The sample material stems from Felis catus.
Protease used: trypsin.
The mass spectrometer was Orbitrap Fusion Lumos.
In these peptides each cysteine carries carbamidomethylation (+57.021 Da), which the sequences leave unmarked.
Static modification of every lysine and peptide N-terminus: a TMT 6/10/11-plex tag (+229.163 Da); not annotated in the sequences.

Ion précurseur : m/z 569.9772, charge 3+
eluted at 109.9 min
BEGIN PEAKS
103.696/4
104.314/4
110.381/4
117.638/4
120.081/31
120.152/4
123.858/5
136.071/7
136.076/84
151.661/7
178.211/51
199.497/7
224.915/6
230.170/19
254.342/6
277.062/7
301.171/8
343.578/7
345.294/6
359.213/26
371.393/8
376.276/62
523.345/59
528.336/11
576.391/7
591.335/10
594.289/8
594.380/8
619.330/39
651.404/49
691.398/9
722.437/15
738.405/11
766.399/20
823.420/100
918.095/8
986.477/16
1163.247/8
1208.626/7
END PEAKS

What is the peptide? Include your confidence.
EPYFGYAGAFK 0.99

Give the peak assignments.
imm F (120.081), imm Y (136.076), intact tag (230.170), b1 (359.213), y1 (376.276), y2 (523.345), a3 (591.335), y3 (594.380), b3 (619.330), y4 (651.404), y5 (722.437), a4 (738.405), b4 (766.399), b5 (823.420), b6 (986.477)

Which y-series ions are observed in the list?
y1, y2, y3, y4 and y5.

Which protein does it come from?
Lactotransferrin (LTF, A0ABI7ZHK1), residues 206 to 216.